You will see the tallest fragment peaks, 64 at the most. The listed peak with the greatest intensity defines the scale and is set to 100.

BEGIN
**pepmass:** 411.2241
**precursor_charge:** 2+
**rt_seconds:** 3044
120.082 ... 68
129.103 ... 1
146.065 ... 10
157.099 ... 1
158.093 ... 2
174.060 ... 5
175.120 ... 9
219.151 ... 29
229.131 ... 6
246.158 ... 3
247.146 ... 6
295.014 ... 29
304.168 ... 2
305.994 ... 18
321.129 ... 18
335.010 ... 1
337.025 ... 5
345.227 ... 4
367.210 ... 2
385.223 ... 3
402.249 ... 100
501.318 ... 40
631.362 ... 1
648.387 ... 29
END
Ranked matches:
  [Acetyl]-MFVGVAR (99%)
PTMs: acetylation on the N-terminus
Calculated mass: 820.4265 Da
Explained intensity: 86%
Protein's organism: Homo sapiens
Precursor neutral mass: 820.434 Da
Explained peaks:
120.082 Imm-F
129.103 internal VG-CO
146.065 a1
157.099 internal VG
158.093 y1-NH3
174.060 b1
175.120 y1
219.151 internal FV-CO
229.131 y2-NH3
246.158 y2
247.146 internal FV
304.168 internal FVG
321.129 b2
345.227 y3
385.223 y4-NH3
402.249 y4
501.318 y5
631.362 y6-NH3
648.387 y6

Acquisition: The origin of the sample is Homo sapiens. Digestion was done with trypsin. Acquired with HCD fragmentation.